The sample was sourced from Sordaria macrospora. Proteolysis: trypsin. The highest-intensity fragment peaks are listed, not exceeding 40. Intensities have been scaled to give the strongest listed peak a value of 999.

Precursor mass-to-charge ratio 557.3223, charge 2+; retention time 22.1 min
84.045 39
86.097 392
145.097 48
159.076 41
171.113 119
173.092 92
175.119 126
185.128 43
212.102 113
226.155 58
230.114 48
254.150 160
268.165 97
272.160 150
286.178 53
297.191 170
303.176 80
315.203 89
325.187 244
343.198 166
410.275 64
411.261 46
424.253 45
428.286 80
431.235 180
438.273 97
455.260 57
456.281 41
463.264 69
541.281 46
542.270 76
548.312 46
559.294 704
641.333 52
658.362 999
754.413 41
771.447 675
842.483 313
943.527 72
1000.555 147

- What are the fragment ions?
  y1+ (175.119); y2+ (303.176); y3+ (431.235); y4+ (559.294); y5+ (658.362); y6+ (771.447); y7+ (842.483); y8+ (943.527); y9+ (1000.555); b2+ (171.113); b3+ (272.160); b4+ (343.198); b5+ (456.281); y4-H2O+ (541.281); y4-NH3+ (542.270); y5-NH3+ (641.333); y6-NH3+ (754.413); y8-H2O++ (463.264); b3-H2O+ (254.150); b4-H2O+ (325.187); b5-H2O+ (438.273); a4+ (315.203); a5+ (428.286); precursor-H2O++ (548.312); internal TA-CO (145.097); internal GT (159.076); internal TA (173.092); internal AL (185.128); internal GTA-H2O (212.102); internal GTA (230.114); internal TAL-H2O (268.165); internal TAL (286.178); imm Q-NH3 (84.045); imm L/I (86.097)

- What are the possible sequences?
  LGTALVQQQR [99%]